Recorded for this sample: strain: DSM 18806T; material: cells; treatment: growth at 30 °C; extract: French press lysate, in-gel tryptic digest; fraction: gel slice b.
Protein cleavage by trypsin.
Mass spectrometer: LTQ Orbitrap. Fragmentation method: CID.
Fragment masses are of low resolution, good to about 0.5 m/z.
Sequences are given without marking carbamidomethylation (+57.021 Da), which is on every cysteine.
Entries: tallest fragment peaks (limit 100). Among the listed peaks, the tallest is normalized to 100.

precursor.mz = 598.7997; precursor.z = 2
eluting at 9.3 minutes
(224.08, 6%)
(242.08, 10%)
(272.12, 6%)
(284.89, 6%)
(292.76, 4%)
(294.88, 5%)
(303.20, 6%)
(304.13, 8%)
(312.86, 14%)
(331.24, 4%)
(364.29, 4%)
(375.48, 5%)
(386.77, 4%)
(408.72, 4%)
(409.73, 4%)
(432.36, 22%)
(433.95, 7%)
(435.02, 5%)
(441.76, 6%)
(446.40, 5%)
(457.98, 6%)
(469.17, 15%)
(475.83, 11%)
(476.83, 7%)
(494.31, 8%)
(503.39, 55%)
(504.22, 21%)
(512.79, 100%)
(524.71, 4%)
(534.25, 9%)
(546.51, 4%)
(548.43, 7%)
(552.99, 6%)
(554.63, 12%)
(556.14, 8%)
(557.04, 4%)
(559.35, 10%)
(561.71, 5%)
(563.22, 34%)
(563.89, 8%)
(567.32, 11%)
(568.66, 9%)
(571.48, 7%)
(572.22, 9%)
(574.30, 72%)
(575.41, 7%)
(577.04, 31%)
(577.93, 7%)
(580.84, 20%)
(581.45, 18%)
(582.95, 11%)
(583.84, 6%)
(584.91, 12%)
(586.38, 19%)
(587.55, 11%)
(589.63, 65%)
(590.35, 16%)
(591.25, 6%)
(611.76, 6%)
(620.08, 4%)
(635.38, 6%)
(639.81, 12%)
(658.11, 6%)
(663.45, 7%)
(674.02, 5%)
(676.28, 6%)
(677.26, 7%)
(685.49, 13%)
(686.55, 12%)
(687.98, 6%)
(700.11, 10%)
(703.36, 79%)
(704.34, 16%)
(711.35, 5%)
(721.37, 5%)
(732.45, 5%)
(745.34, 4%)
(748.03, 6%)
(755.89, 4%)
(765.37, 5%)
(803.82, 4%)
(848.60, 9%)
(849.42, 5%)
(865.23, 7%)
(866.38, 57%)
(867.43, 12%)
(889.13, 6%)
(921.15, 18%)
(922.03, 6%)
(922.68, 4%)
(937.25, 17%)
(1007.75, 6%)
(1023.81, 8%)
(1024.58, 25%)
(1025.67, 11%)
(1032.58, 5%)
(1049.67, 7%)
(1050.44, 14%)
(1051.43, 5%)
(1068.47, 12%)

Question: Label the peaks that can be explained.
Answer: y3 (432.36) | y4 (503.39) | y5 (574.30) | y6 (703.36) | y7 (866.38) | y8 (937.25) | y8^2 (469.17) | y9 (1024.58) | y9^2 (512.79) | y10^2 (563.22) | b4 (331.24) | b5 (494.31) | b8 (765.37) | b10 (1050.44) | b3-H2O (242.08) | b7-H2O (676.28) | a4 (303.20) | p-H2O^2 (589.63) | y4+i (504.22) | y5+i (575.41) | y6+i (704.34) | y7+i (867.43) | y9+i (1025.67) | b10+i (1051.43)

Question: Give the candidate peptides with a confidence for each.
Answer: ATSAYEAAREK
Assignment confidence: 0.99